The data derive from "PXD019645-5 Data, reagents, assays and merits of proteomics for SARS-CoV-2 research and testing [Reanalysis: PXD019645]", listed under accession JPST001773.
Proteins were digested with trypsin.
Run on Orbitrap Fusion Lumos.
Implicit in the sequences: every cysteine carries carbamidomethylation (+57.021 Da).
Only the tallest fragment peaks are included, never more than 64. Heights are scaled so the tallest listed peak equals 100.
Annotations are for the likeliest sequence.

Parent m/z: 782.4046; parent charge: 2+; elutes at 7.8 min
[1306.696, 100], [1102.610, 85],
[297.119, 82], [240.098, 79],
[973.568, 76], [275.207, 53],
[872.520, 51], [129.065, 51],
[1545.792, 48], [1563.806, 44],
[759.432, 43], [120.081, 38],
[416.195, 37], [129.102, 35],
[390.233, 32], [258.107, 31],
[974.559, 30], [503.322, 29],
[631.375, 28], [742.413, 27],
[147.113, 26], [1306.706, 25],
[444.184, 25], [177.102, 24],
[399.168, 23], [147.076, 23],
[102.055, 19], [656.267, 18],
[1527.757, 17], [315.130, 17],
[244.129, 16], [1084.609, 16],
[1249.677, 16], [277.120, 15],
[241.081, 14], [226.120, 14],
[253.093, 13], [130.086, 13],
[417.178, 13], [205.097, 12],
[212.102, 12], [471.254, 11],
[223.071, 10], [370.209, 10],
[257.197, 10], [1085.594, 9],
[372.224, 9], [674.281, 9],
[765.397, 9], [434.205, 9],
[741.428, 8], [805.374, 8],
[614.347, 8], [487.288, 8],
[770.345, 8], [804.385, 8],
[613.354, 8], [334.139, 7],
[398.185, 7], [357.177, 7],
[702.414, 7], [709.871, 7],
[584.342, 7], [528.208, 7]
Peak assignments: 147.113 = y1+ +K, 275.207 = y2+ +K, 390.233 = y3+ +D, 503.322 = y4+ +I, 631.375 = y5+ +Q, 759.432 = y6+ +Q, 872.520 = y7+ +L, 973.568 = y8+ +T, 487.288 = y8++, 1102.610 = y9+ +E, 1249.677 = y10+ +F, 1306.696 = y11+ +G, 258.107 = b2+ +EQ, 315.130 = b3+ +G, 805.374 = b7+, 129.102 = y1-H2O+, 130.086 = y1-NH3+, 257.197 = y2-H2O+, 372.224 = y3-H2O+, 614.347 = y5-NH3+, 741.428 = y6-H2O+, 742.413 = y6-NH3+, 1084.609 = y9-H2O+, 1085.594 = y9-NH3+, 240.098 = b2-H2O+, 241.081 = b2-NH3+, 297.119 = b3-H2O+, 444.184 = b4-H2O+, 674.281 = b6-H2O+, 102.055 = a1+, 1563.806 = precursor+, 177.102 = internal-GF-CO, 205.097 = internal-GF, 244.129 = internal-DK, 277.120 = internal-FE, 334.139 = internal-GFE, 357.177 = internal-QID, 370.209 = internal-LQQ, 471.254 = internal-TLQQ, 120.081 = imm(F)
Proposed sequence: EQGFETLQQIDKK
Match probability: 0.99
Other contenders: -
Formula: C68H110N18O24; Calculated mass: 1562.7940 Da; Precursor error: +0.4 ppm; Matched intensity: 74%; Precursor neutral mass: 1562.795 Da